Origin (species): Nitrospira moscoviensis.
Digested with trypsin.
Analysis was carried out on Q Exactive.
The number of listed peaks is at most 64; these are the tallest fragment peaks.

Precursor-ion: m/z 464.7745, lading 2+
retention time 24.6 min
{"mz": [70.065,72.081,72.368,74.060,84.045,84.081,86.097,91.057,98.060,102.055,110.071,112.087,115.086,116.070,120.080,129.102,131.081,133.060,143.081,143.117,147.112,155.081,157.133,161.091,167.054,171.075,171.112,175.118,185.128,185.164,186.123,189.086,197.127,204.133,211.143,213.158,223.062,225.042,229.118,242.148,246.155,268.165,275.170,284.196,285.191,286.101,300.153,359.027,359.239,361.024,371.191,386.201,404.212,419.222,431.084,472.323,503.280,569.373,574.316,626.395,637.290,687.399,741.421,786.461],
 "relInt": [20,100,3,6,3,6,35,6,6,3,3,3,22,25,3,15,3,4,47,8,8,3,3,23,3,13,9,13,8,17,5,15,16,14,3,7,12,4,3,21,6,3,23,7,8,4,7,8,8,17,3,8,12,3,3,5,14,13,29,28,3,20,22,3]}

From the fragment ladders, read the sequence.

A neutral mass of 927.534 Da follows from the precursor at m/z 464.7745 with charge 2+.

y ladder, starting at 19.018 for water plus a proton, read from the C-terminus:
y1 147.112: +128.094 = K
y2 204.133: +57.021 = G
y3 275.170: +71.037 = A
y4 404.212: +129.042 = E
y5 503.280: +99.068 = V
y6 574.316: +71.036 = A
y7 687.399: +113.083 = L/I
y8 786.461: +99.062 = V
Last y -> MH+ (whole peptide): 142.08 = a gap consistent with A + A

b series, N-terminal end first, starting from the mass of a proton (1.007):
b2 143.081: +142.074 = a gap consistent with A + A
b3 242.148: +99.067 = V

Reading, N- to C-terminus: {142.074}VLAVEAGK (unresolved stretches are given as masses). Any L could be I.

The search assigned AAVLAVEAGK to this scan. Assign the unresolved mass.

- AA: calculated 142.074, observed 142.074
Whole peptide: calculated 927.539 Da, measured 927.534.

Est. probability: 0.99
Fragment matches:
* 72.081 = immonium V
* 84.045 = immonium E-H2O
* 84.081 = immonium K-NH3
* 86.097 = immonium L/I
* 102.055 = immonium E
* 115.086 = a2+
* 129.102 = y1-H2O+
* 143.081 = b2+
* 143.117 = int. AV-CO
* 147.112 = y1+
* 157.133 = int. LA-CO
* 171.112 = int. AV
* 185.128 = int. LA
* 185.164 = int. VL-CO
* 186.123 = y2-H2O+
* 204.133 = y2+
* 213.158 = int. VL
* 229.118 = int. VE
* 242.148 = b3+
* 275.170 = y3+
* 284.196 = int. AVL
* 300.153 = int. AVE
* 371.191 = int. AVEA
* 386.201 = y4-H2O+
* 404.212 = y4+
* 503.280 = y5+
* 574.316 = y6+
* 687.399 = y7+
* 786.461 = y8+